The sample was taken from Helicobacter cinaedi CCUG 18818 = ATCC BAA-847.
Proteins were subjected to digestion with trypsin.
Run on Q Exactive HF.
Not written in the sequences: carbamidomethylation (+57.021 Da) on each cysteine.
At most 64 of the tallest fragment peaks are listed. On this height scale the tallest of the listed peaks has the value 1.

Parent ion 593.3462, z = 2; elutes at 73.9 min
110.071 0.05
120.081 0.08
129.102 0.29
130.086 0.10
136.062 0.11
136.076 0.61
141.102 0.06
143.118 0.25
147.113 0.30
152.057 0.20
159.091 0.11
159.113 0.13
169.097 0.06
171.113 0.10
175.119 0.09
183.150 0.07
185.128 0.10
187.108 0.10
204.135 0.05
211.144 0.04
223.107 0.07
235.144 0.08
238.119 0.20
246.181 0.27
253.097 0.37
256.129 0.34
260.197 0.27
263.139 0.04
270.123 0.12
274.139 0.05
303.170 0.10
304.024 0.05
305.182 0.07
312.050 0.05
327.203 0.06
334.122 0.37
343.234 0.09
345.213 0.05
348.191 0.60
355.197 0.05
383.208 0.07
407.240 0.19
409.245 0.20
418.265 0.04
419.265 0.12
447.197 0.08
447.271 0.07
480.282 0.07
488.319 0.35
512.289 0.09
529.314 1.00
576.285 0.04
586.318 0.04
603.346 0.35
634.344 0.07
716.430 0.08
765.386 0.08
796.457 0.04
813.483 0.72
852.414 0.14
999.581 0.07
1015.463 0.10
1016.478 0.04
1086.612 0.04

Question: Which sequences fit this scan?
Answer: VSSVPLDTIVR
Reliability: 99%

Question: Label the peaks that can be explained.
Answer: y7 (813.483), y5 (603.346), y4 (488.319), b3-H2O (256.129), y7++ (407.240), a2 (159.113), b2 (187.108), y1 (175.119), y6 (716.430), y9 (999.581), b2-H2O (169.097), b4-H2O (355.197), b3 (274.139), y10 (1086.612), y5-NH3 (586.318), y7-NH3 (796.457)

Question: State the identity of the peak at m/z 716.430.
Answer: That's y6 at m/z 716.430, in other words the last 6 residues (LDTIVR), charge 1+.

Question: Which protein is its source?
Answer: DUF6815 domain-containing protein (HCBAA847_0066, A0AAI8MKN8), residues 192 to 202; the same sequence is also encoded elsewhere (other genes: 1).

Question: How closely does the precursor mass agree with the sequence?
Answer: Calculated m/z 593.3455 implies an error of +1.1 ppm.

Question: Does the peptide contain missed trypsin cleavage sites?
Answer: None.